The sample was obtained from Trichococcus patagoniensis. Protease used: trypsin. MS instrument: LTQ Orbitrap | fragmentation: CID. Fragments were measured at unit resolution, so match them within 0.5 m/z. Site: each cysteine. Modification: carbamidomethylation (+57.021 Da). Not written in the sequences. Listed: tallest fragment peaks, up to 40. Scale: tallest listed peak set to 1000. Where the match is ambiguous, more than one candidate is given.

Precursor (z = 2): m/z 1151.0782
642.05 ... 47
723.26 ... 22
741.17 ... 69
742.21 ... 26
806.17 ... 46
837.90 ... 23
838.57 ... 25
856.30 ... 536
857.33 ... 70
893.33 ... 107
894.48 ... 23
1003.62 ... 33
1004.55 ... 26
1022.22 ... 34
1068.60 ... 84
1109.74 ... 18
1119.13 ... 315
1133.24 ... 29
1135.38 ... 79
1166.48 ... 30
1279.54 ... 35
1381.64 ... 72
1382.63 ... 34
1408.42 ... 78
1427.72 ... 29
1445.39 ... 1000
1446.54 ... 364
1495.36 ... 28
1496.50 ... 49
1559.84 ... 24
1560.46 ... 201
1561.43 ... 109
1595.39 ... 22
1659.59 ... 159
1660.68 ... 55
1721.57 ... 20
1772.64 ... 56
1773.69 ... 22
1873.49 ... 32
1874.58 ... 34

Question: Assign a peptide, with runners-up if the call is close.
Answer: AKDITIVDPNVIESPEREEM(ox), probability 0.99

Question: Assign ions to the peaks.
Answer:
806.17	y6
893.33	y7
1022.22	y8
1135.38	y9
1445.39	y12
1560.46	y13
1659.59	y14
1772.64	y15
642.05	b6
741.17	b7
856.30	b8
1166.48	b11
1279.54	b12
1408.42	b13
1721.57	b16
1068.60	b19^2+
742.21	b7 isotope
857.33	b8 isotope
894.48	y7 isotope
1446.54	y12 isotope
1561.43	y13 isotope
1660.68	y14 isotope
1773.69	y15 isotope